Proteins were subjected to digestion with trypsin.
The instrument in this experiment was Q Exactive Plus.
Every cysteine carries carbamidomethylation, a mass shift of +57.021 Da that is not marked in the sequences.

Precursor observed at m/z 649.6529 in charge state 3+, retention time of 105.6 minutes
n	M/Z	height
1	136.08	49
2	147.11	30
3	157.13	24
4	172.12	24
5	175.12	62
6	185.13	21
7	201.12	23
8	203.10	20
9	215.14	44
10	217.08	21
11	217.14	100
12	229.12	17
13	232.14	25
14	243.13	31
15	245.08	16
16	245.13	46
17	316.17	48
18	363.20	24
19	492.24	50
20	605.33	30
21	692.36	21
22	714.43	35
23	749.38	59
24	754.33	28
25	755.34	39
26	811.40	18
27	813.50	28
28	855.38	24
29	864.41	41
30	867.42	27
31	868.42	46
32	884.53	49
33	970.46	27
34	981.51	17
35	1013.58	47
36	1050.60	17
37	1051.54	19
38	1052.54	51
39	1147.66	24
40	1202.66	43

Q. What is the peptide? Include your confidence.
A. LEQVHFSELDGSLESTR
Reliability: confident

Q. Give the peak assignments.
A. y1 = 175.12, a2 = 215.14, b2 = 243.13, y3 = 363.20, y4 = 492.24, y5 = 605.33, y6 = 692.36, y7 = 749.38, y8 = 864.41, b8 = 970.46

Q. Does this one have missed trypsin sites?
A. There are none.

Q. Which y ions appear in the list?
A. y1, y3, y4, y5, y6, y7 and y8.

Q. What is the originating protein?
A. Sacsin (Sacs, Q9JLC8), residues 571 to 587.